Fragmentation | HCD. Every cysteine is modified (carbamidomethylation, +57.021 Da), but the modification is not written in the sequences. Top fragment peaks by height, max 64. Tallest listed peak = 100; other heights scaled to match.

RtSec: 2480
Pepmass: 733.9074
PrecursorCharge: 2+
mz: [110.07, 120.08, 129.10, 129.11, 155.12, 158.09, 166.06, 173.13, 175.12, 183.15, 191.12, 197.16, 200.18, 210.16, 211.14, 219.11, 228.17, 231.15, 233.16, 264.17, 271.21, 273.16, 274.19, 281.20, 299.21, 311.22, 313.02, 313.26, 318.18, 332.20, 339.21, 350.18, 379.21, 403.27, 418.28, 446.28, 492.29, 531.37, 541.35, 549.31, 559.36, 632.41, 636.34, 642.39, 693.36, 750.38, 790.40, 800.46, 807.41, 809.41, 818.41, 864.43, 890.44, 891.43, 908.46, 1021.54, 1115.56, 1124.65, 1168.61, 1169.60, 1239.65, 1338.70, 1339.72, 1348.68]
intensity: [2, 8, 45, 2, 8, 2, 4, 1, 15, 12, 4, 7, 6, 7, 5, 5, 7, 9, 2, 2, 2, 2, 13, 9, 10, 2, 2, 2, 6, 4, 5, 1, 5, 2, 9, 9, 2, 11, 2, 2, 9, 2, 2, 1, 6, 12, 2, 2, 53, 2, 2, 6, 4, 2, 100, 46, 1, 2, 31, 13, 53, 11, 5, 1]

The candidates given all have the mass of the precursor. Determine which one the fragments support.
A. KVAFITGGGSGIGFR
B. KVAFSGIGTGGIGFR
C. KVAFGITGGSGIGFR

A, that is, KVAFITGGGSGIGFR.

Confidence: 99%
Annotated peaks: F immonium (120.08); R immonium (129.11); y1-NH3 (158.09); y1 (175.12); int(AF-CO) (191.12); a2 (200.18); b2-H2O (210.16); b2-NH3 (211.14); int(AF) (219.11); b2 (228.17); a3 (271.21); b3-H2O (281.20); b3 (299.21); int(VAF) (318.18); int(AFI) (332.20); y3 (379.21); a4 (418.28); b4 (446.28); y4 (492.29); b5-H2O (541.35); y5 (549.31); b5 (559.36); y6 (636.34); b6-H2O (642.39); y7 (693.36); y8 (750.38); y9-NH3 (790.40); y9 (807.41); y10-H2O (890.44); y10-NH3 (891.43); y10 (908.46); y11 (1021.54); y12 (1168.61); y13 (1239.65); y14 (1338.70)